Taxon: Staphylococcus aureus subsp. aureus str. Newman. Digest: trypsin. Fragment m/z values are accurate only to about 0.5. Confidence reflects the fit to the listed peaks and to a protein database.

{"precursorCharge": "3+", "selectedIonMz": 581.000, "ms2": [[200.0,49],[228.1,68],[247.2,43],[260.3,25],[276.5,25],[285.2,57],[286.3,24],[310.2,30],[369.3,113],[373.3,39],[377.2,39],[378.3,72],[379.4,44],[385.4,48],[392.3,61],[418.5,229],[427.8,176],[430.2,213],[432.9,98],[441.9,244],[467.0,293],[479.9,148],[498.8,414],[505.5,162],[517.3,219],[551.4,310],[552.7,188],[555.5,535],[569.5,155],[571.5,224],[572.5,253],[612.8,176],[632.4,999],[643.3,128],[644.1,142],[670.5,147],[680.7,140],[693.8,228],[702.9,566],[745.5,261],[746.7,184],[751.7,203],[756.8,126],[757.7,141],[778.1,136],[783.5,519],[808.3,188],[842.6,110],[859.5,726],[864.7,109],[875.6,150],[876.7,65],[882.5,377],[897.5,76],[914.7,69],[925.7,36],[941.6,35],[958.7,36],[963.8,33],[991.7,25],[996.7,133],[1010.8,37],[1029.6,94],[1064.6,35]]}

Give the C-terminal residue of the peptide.
K, that is, lysine.

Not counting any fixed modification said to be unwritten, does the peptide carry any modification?
Negative.

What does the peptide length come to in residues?
It contains 16 residues.

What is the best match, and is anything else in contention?
VIREGDLVNIDVSALK
How sure: 99%

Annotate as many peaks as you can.
260.3  y2+
369.3  b3+
373.3  y7++
392.3  b7++
430.2  y8++
432.9  b8-H2O++
441.9  b8++
479.9  y9++
498.8  b9++
517.3  y5+
555.5  b10++ or b5+
612.8  b11++
632.4  y6+
670.5  b6+
745.5  y7+
783.5  b7+
859.5  y8+
882.5  b8+
941.6  y9-NH3+
958.7  y9+
996.7  b9+

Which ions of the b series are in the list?
b3, b6, b7, b8, b9 and b11.

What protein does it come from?
Methionine aminopeptidase (map, P0A078), residues 83 to 98.

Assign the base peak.
Ion y6+ is the peak at m/z 632.4: the last 6 residues (DVSALK), charge 1+.

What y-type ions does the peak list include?
y2, y5, y6, y7, y8 and y9.